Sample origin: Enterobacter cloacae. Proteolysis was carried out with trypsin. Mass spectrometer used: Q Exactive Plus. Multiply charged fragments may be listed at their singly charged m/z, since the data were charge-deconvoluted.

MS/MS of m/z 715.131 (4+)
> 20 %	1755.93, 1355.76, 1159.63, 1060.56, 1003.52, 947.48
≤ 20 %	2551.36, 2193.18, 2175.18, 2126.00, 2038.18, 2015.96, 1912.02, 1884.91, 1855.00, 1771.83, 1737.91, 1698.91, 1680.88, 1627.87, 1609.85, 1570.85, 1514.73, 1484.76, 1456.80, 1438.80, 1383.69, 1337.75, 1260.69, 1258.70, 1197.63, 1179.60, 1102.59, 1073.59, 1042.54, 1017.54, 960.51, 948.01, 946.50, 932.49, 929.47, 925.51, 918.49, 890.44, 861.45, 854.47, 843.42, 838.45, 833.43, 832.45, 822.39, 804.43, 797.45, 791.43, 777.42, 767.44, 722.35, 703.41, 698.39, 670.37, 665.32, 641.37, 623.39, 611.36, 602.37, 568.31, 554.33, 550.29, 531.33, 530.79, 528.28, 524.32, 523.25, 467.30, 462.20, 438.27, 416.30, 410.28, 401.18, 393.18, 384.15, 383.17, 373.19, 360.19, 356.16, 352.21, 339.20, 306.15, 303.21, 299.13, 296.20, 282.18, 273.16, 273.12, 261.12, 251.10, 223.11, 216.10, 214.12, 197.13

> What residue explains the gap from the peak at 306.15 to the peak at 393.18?
The difference is 87.03, which corresponds to serine (S), residue mass 87.03.

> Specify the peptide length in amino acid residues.
29 amino acid residues.

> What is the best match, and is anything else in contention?
AAYSSGKPAIGVGAGNTPVVIDETADIKR (prob. 99%)

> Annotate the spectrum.
internal PV at 197.13, internal GVG at 214.12, internal NT at 216.10, internal YS-CO at 223.11, internal YS at 251.10, internal GNT at 273.12, internal SGK at 273.16, internal PAI at 282.18, internal PVV at 296.20, y2 at 303.21, b3 at 306.15, internal PAIG at 339.20, y6²⁺ at 352.21, internal SSGK at 360.19, b4 at 393.18, internal KPAI at 410.28, y3 at 416.30, internal PAIGV at 438.27, b5-H2O at 462.20, y9²⁺ at 530.79, y5 at 602.37, b7 at 665.32, y6 at 703.41, y14-NH3²⁺ at 777.42, y7 at 832.45, b10-NH3 at 929.47, b10 at 946.50, y8 at 947.48, y19-NH3²⁺ at 948.01, b11 at 1003.52, y9 at 1060.56, b12 at 1102.59, y11 at 1258.70, y12-H2O at 1337.75, y12 at 1355.76, b16-H2O at 1383.69, y13-H2O at 1438.80, y13 at 1456.80, b17-H2O at 1484.76, y14 at 1570.85, y15-H2O at 1609.85, y15 at 1627.87, b19-H2O at 1680.88, y17-H2O at 1737.91, y17 at 1755.93, y18 at 1855.00, y19 at 1912.02, y22-H2O at 2175.18, y22 at 2193.18

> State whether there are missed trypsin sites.
The peptide has 1, after K28.

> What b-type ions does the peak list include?
b3, b4, b7, b10, b11 and b12.